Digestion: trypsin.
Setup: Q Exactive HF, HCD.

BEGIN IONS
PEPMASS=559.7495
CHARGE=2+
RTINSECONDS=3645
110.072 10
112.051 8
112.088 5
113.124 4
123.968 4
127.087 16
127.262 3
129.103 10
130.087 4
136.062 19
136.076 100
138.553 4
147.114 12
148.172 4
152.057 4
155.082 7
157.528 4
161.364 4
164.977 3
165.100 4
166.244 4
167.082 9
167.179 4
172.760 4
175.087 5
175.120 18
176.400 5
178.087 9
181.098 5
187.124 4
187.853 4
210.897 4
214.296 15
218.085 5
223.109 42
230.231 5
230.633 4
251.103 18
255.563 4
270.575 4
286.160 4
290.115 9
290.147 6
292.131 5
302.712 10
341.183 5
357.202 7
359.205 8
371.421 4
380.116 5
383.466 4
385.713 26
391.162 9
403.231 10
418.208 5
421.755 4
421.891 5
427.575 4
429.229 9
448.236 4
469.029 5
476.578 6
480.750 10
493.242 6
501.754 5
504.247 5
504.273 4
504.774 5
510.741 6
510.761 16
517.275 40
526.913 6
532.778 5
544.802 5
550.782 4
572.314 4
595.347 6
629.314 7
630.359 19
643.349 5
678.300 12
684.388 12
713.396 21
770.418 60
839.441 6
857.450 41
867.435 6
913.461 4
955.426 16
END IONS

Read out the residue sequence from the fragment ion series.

The precursor appears at m/z 559.7495 with charge 2+; its neutral mass is 1117.484 Da.

The y series goes from the C-terminus, and its starting value is water plus a proton (19.018):
y1 175.120: +156.102 = R
y2 290.147: +115.027 = D
y3 403.231: +113.084 = L/I
y4 517.275: +114.044 = N
y5 630.359: +113.084 = L/I
y ion 955.426: +325.067 = an unassigned stretch
Beyond the last y ion, up to the whole peptide (MH+): 163.07 = Y

That gives Y[325.067]LNLDR; these steps do not settle the rest. Read L as L or I.

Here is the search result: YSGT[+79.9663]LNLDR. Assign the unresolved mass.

SGT[+79.9663] accounts for the 325.067 gap (calc. 325.068).
The peptide's calculated mass is 1117.481 Da.

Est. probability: 0.99
Explained peaks:
* 175.120 = y1
* 290.147 = y2
* 403.231 = y3
* 517.275 = y4
* 630.359 = y5
* 955.426 = y8
* 251.103 = b2
* 713.396 = y6-H3PO4
* 357.202 = y6-H3PO4^2
* 770.418 = y7-H3PO4
* 385.713 = y7-H3PO4^2
* 857.450 = y8-H3PO4
* 429.229 = y8-H3PO4^2
* 290.115 = b3-H2O
* 391.162 = b4-H3PO4
* 504.247 = b5-H3PO4
* 223.109 = a2
* 510.761 = precursor-H3PO4^2
* 112.088 = imm. R-NH3
* 136.076 = imm. Y